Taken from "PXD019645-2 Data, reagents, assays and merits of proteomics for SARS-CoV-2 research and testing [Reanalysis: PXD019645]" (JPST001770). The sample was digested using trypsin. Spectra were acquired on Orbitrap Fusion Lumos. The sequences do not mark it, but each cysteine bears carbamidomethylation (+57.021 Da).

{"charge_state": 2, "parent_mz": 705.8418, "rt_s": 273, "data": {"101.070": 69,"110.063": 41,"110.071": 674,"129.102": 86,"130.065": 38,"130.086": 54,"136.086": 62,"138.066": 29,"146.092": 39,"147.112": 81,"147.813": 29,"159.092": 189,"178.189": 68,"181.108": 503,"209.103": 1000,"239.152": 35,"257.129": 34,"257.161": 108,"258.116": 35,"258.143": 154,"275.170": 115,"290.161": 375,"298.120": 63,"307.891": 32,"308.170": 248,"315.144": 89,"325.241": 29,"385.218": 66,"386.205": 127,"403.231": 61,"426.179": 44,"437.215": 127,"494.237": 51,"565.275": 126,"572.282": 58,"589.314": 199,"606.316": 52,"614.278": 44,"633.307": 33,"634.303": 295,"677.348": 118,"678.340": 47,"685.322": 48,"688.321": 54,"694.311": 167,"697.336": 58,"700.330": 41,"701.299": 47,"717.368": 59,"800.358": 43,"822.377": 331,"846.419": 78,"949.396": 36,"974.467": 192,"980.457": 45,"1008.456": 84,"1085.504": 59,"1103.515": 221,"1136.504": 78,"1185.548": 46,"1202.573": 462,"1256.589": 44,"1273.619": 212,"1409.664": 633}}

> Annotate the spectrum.
imm(Q) 101.070; imm(H) 110.071; y1-H2O 129.102; y1-NH3 130.086; y1 147.112; imm(W) 159.092; a2 181.108; b2 209.103; y2-H2O 257.161; y2-NH3 258.143; y2 275.170; b3-H2O 290.161; b3 308.170; int(QW) 315.144; y3-H2O 385.218; y3-NH3 386.205; y3 403.231; b4 437.215; b5 494.237; b6 565.275; y4-NH3 572.282; y4 589.314; b7 694.311; precursor-NH3++ 697.336; y5-NH3 700.330; y5 717.368; b8 822.377; y6 846.419; y8 974.467; a9 980.457; b9 1008.456; y9-H2O 1085.504; y9 1103.515; b10 1136.504; y10-NH3 1185.548; y10 1202.573; y11-NH3 1256.589; y11 1273.619

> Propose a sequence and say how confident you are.
HAVEGAEQWQQK [99%]

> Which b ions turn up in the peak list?
b2, b3, b4, b5, b6, b7, b8, b9 and b10.

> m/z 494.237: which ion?
m/z 494.237 is assigned as b5, that is, the first 5 residues (HAVEG), charge 1+.

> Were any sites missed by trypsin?
The peptide contains none.

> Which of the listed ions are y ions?
y1, y2, y3, y4, y5, y6, y8, y9, y10 and y11.